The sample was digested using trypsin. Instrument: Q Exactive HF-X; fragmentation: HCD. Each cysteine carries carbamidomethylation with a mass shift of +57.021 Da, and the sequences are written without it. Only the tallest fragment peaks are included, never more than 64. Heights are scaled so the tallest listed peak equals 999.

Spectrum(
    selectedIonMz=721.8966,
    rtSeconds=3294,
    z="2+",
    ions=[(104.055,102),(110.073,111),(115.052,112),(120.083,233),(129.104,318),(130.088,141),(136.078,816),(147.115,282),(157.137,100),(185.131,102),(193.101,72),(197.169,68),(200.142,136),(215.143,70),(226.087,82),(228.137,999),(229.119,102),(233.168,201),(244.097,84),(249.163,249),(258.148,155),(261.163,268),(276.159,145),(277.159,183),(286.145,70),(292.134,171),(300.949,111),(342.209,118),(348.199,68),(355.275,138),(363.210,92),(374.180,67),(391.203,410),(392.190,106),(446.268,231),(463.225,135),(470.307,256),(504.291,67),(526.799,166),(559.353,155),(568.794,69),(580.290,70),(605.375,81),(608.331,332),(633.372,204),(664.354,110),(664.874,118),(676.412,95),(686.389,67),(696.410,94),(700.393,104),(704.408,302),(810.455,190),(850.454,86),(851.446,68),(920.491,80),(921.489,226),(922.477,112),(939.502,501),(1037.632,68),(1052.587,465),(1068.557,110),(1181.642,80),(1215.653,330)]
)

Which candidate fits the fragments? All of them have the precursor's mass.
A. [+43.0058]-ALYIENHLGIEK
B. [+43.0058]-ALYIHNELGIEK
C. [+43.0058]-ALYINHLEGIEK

Answer: A, [+43.0058]-ALYIENHLGIEK.

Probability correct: 0.90
Interpreted peaks:
mz,ion
110.073,H immonium
115.052,b1
129.104,y1-H2O
130.088,y1-NH3
136.078,Y immonium
147.115,y1
200.142,a2
226.087,int. EN-H2O
228.137,b2
244.097,int. EN
249.163,int. LY-CO
258.148,y2-H2O
276.159,y2
277.159,int. LY
363.210,a3
391.203,b3
446.268,y4
504.291,b4
526.799,y9^2
559.353,y5
608.331,y10^2
664.874,y11^2
696.410,y6
810.455,y7
921.489,y8-H2O
922.477,y8-NH3
939.502,y8
1052.587,y9
1215.653,y10